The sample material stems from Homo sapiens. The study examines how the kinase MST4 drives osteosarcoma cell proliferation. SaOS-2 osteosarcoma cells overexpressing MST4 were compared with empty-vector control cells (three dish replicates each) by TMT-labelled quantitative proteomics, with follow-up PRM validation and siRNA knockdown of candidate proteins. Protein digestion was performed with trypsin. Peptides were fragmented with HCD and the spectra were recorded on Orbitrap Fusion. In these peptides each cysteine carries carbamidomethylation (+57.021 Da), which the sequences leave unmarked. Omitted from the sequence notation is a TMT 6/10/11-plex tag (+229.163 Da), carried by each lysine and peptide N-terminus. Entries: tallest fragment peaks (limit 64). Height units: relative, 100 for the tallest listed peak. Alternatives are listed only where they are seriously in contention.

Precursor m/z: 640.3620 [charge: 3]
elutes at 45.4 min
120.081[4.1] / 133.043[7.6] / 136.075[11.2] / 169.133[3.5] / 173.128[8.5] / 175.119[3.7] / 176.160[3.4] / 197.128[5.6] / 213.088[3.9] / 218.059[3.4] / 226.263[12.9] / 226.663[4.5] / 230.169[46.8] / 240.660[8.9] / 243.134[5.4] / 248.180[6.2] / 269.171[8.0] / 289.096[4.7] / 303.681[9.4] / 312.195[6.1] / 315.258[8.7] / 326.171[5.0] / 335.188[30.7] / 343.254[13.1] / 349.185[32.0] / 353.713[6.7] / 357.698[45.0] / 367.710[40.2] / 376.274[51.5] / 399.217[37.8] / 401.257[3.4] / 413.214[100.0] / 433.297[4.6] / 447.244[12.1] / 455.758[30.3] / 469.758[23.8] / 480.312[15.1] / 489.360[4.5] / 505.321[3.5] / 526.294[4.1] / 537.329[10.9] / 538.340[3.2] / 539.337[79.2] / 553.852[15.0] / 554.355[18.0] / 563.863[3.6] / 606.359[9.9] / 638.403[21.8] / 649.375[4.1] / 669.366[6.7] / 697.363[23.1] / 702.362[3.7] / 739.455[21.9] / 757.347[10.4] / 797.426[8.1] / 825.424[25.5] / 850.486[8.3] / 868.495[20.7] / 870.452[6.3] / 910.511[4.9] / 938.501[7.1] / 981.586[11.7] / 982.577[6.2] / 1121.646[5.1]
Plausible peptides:
  IHGCQILETVYK - confident
Chemical formula: C81[13C]8H145N19[15N]2O23S; Monoisotopic mass: 1918.0752 Da; Bond coverage: 11 of 11; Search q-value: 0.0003; Protein match: Gamma-tubulin complex component 4 (TUBGCP4, Q9UGJ1); Position in protein: 148-159; Protein's organism: Homo sapiens; Neutral mass: 1918.064 Da
Peak assignments:
* 133.043 = imm. C(cam)
* 136.075 = imm. Y
* 218.059 = int. GC
* 230.169 = cleaved tag
* 240.660 = b2^2+
* 243.134 = int. LE
* 269.171 = b3^2+
* 289.096 = int. CQ
* 315.258 = a1
* 343.254 = b1
* 349.185 = b4^2+
* 376.274 = y1
* 413.214 = b5^2+
* 469.758 = b6^2+
* 480.312 = b2
* 526.294 = b7^2+
* 537.329 = b3
* 539.337 = y2
* 638.403 = y3
* 669.366 = a4
* 697.363 = b4
* 739.455 = y4
* 797.426 = a5
* 825.424 = b5
* 850.486 = y5-H2O
* 868.495 = y5
* 910.511 = a6
* 938.501 = b6
* 981.586 = y6